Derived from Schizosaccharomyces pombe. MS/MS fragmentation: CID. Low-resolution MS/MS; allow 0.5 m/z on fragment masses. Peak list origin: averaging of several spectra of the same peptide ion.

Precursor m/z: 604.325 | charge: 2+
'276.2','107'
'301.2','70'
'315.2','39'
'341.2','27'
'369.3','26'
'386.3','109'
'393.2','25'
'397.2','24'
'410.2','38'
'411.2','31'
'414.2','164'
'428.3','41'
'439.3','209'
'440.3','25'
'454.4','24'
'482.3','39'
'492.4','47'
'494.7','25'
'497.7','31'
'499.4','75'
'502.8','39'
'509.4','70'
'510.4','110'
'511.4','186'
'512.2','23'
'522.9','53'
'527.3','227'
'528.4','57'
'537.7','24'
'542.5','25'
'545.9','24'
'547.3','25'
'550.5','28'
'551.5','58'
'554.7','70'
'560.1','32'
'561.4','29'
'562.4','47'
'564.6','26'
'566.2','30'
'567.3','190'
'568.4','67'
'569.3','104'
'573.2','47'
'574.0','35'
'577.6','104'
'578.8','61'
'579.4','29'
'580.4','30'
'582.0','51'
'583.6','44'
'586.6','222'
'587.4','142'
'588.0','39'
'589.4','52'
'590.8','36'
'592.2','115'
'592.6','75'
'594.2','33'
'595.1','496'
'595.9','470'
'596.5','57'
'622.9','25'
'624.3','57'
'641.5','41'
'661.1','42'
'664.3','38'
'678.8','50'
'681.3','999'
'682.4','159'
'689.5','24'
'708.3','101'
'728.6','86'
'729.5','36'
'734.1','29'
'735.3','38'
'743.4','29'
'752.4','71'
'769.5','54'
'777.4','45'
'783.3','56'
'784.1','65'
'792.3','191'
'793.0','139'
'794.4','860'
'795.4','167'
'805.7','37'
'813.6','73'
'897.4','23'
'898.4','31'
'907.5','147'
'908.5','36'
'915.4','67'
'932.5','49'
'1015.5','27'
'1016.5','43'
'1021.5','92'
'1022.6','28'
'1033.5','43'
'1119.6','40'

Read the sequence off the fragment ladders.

The 2+ precursor ion, m/z 604.325, has neutral mass 1206.635 Da.

Reading from the C-terminal end, the y series starts at water plus a proton (19.018):
y2 276.2: +257.2 = possibly A + W, or E + K/Q, or R + T (order not shown)
y3 439.3: +163.1 = Y
y4 567.3: +128.0 = K/Q
y5 681.3: +114.0 = N
y6 794.4: +113.1 = L/I
y7 907.5: +113.1 = L/I
y8 1021.5: +114.0 = N
Mass difference, last y ion to MH+: 186.1 = possibly W, or A + D, or E + G, or S + V (order not shown)

For the b series, read from the N-terminus and start from a proton (1.007):
b(n) 301.2: +300.2 = possibly H + Y, or N + W (order not shown)
b(n) 414.2: +113.0 = L/I
b(n) 527.3: +113.1 = L/I
b(n) 769.5: +242.2 = possibly E + L/I, or K/Q + N (order not shown)
b(n) 932.5: +163.0 = Y
b(n) 1033.5: +101.0 = T
From: last b ion; to: whole peptide (MH+ - H2O); difference: 156.1 = R

Partial sequence: [gap 186.1]NLLN(K/Q)YTR. Read L as L or I.

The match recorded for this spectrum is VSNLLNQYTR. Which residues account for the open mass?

VS accounts for the 186.1 gap (calc. 186.100).
The peptide's calculated mass is 1206.636 Da.

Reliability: confident, 99%
Matched peaks: 276.2: y2, 439.3: y3, 567.3: y4, 681.3: y5, 794.4: y6, 907.5: y7, 1021.5: y8, 511.4: y8++, 301.2: b3, 414.2: b4, 527.3: b5, 769.5: b7, 932.5: b8, 1033.5: b9, 664.3: y5-NH3, 777.4: y6-NH3, 397.2: b4-NH3, 624.3: b6-NH3, 752.4: b7-NH3, 915.4: b8-NH3, 1015.5: b9-H2O, 1016.5: b9-NH3, 386.3: a4, 595.1: parent-H2O++, 440.3: y3 iso1, 528.4: b5 iso1, 568.4: y4 iso1, 682.4: y5 iso1, 795.4: y6 iso1, 908.5: y7 iso1, 1022.6: y8 iso1